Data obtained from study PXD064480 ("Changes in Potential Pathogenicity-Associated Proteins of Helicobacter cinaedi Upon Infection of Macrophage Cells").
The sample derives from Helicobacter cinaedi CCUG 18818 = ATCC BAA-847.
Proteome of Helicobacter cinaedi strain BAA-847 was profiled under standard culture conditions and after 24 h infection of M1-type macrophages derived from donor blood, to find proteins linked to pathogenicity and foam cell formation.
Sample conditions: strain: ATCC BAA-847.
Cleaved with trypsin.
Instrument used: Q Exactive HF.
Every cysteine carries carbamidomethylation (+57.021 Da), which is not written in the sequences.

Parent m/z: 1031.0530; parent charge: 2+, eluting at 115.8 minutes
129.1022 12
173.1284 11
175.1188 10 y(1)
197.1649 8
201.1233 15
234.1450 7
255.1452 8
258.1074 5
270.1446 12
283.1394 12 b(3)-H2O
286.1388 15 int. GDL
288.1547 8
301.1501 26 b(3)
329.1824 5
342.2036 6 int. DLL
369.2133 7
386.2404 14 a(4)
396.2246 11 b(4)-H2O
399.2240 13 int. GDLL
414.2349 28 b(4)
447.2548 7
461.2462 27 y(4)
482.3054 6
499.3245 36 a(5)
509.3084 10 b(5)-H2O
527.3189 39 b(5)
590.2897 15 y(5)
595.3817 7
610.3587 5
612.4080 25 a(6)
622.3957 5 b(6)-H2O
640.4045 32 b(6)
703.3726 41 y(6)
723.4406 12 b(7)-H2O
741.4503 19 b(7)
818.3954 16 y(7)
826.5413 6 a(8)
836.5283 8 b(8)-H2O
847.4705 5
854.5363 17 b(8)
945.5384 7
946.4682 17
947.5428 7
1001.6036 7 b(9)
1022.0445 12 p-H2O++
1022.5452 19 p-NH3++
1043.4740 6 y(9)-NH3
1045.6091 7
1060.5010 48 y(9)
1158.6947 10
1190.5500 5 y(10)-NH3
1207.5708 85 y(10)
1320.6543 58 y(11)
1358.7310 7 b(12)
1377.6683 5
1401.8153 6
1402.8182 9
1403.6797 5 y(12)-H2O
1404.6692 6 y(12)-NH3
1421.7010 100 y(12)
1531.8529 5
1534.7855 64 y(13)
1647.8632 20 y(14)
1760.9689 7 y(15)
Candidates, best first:
  KGDLLLTLFNQDIESQAR: 99%
PTMs: none; Formula: C90H149N25O30; Calculated mass: 2060.0902 Da; Error: +0.6 ppm; Intensity explained: 82%; Cleavages seen: 12 of 17; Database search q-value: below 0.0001; From protein: CzcB-like barrel-sandwich hybrid domain-containing protein (HCBAA847_0629, A0AAI8QFR2); Location: 56-73; Order not fixed by the main ion series: K1-D3, N10-Q11, S15-A17